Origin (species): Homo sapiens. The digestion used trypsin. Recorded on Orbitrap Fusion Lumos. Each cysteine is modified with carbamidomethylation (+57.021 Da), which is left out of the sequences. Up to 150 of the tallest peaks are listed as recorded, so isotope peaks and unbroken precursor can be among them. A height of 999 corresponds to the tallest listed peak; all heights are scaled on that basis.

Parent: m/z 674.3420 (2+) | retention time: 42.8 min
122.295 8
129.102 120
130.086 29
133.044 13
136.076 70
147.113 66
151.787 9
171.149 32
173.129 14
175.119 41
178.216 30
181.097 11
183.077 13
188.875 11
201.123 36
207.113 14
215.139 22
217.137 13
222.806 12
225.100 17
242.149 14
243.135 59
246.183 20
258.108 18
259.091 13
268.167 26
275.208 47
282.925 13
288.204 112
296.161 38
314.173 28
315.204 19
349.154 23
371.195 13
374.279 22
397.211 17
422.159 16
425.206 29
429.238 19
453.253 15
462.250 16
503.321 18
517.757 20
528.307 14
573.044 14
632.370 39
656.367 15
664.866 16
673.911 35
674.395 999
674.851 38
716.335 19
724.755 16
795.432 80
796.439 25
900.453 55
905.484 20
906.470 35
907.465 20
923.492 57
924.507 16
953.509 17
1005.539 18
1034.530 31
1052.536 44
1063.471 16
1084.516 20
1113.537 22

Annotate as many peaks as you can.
{"147.113": "y1", "275.208": "y2", "374.279": "y3", "503.321": "y4", "632.370": "y5", "795.432": "y6", "923.492": "y7", "462.250": "y7^2+", "1052.536": "y8", "183.077": "b2", "296.161": "b3", "425.206": "b4", "716.335": "b6", "129.102": "y1-H2O", "130.086": "y1-NH3", "905.484": "y7-H2O", "906.470": "y7-NH3", "1034.530": "y8-H2O", "517.757": "y8-H2O^2+", "268.167": "a3", "397.211": "a4", "215.139": "int(LE-CO)", "243.135": "int(LE)", "258.108": "int(EQ)", "314.173": "int(ALE)", "371.195": "int(LEQ)", "422.159": "int(YEE)", "136.076": "imm(Y)", "796.439": "y6 13C"}

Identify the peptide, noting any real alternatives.
(pyro)-QALEQYEEVKK
Confidence in the match: near certain, 99%

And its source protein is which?
Switch-associated protein 70 (SWAP70, Q9UH65), residues 512 to 522.

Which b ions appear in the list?
b2, b3, b4 and b6.